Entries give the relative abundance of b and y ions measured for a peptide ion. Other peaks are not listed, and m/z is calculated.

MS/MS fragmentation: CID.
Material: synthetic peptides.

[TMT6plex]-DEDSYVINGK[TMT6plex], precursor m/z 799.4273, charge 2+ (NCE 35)
345.197 | 16 b1,
376.276 | 7 y1,
433.297 | 19 y2,
474.240 | 14 b2,
547.340 | 35 y3,
589.267 | 100 b3,
660.424 | 40 y4,
676.299 | 14 b4,
759.493 | 22 y5,
839.362 | 30 b5,
922.556 | 12 y6,
938.430 | 43 b6,
1009.588 | 81 y7,
1051.515 | 25 b7,
1124.615 | 13 y8,
1165.557 | 11 b8,
1222.579 | 4 b9,
1253.657 | 10 y9

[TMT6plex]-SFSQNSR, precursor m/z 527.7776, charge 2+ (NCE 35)
175.119 | 56 y1,
262.151 | 13 y2,
296.146 | 5 y5(2+),
317.202 | 40 b1,
376.194 | 23 y3,
464.271 | 66 b2,
504.252 | 36 y4,
551.303 | 65 b3,
591.284 | 48 y5,
679.361 | 100 b4,
738.353 | 73 y6,
793.404 | 95 b5,
880.436 | 97 b6

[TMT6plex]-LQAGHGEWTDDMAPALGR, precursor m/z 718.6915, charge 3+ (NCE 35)
232.140 | 3 y2,
343.254 | 5 b1,
345.224 | 4 y3,
368.719 | 23 b5(2+),
397.230 | 27 b6(2+),
416.262 | 3 y4,
461.751 | 100 b7(2+),
471.313 | 10 b2,
473.227 | 2 y9(2+),
513.314 | 77 y5,
523.750 | 2 y10(2+),
542.350 | 13 b3,
554.790 | 36 b8(2+),
584.352 | 40 y6,
599.371 | 33 b4,
605.314 | 18 b9(2+),
616.790 | 2 y11(2+),
662.828 | 63 b10(2+),
681.311 | 1 y12(2+),
720.341 | 8 b11(2+),
736.430 | 22 b5,
778.352 | 4 y14(2+),
785.862 | 54 b12(2+),
793.452 | 7 b6,
821.380 | 73 b13(2+),
830.419 | 36 y8,
842.381 | 3 y16(2+),
869.906 | 2 b14(2+),
905.425 | 8 b15(2+),
906.410 | 6 y17(2+),
922.494 | 17 b7,
945.446 | 43 y9,
961.967 | 3 b16(2+),
990.478 | 10 b17(2+),
1046.494 | 45 y10,
1108.574 | 2 b8,
1232.573 | 21 y11,
1361.615 | 3 y12,
1418.637 | 8 y13

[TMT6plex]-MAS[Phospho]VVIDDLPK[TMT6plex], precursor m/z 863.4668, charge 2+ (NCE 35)
361.211 | 10 b1,
376.276 | 38 y1,
432.248 | 12 b2,
473.328 | 63 y2,
564.347 | 3 y8(2+),
586.413 | 100 y3,
599.246 | 5 b3,
647.846 | 3 y9(2+),
683.365 | 9 y10(2+),
698.315 | 9 b4,
701.440 | 56 y4,
797.383 | 35 b5,
816.466 | 61 y5,
910.467 | 17 b6,
929.551 | 33 y6,
1025.494 | 29 b7,
1028.619 | 24 y7,
1127.687 | 21 y8,
1140.521 | 54 b8,
1253.605 | 23 b9,
1294.686 | 3 y9,
1350.658 | 4 b10,
1365.723 | 5 y10

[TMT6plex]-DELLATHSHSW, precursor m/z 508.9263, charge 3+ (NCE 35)
205.097 | 25 y1,
292.129 | 32 y2,
327.143 | 11 y5(2+),
345.197 | 4 b1,
377.667 | 14 y6(2+),
413.186 | 14 y7(2+),
429.188 | 11 y3,
469.728 | 11 y8(2+),
474.240 | 18 b2,
505.279 | 4 b7(2+),
516.220 | 7 y4,
526.270 | 4 y9(2+),
548.795 | 18 b8(2+),
587.324 | 46 b3,
590.791 | 4 y10(2+),
617.325 | 100 b9(2+),
653.279 | 68 y5,
660.841 | 93 b10(2+),
700.408 | 43 b4,
754.327 | 18 y6,
771.445 | 21 b5,
825.364 | 18 y7,
872.493 | 7 b6

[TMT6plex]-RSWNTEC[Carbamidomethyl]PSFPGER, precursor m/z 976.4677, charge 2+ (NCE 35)
386.271 | 11 b1,
458.236 | 29 y4,
473.303 | 3 b2,
582.277 | 6 b7(2+),
605.304 | 10 y5,
630.803 | 1 b8(2+),
647.280 | 1 y11(2+),
659.383 | 7 b3,
674.319 | 16 b9(2+),
692.336 | 5 y6,
740.320 | 2 y12(2+),
747.854 | 12 b10(2+),
773.426 | 14 b4,
783.836 | 1 y13(2+),
789.389 | 43 y7,
796.380 | 5 b11(2+),
824.891 | 8 b12(2+),
874.473 | 10 b5,
889.412 | 73 b13(2+),
949.420 | 100 y8,
1003.516 | 65 b6,
1078.462 | 9 y9,
1163.547 | 10 b7,
1179.510 | 17 y10,
1260.599 | 2 b8,
1293.553 | 10 y11,
1347.631 | 10 b9,
1479.632 | 18 y12,
1494.700 | 42 b10,
1566.664 | 37 y13,
1591.752 | 2 b11,
1648.774 | 3 b12,
1777.817 | 47 b13